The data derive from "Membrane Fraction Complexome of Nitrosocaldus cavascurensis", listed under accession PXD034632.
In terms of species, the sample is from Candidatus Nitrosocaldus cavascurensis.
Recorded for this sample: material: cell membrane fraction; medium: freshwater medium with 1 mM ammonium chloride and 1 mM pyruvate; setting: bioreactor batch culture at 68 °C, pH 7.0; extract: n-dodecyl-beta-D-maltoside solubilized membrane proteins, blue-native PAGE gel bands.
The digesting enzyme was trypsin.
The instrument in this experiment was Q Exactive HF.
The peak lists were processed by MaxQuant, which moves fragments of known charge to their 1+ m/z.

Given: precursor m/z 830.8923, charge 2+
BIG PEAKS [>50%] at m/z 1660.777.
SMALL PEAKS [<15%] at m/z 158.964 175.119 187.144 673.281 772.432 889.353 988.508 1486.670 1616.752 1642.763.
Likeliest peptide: TLTYGDTDAAVQLDR with a sodium ion in place of a proton (+21.982 Da) (unlocalised) (40%)
Peaks accounted for:
mz,ion
175.119,y1
772.432,y7
988.508,y9
673.281,b6
889.353,b8
1486.670,b14
187.144,a2
1660.777,precursor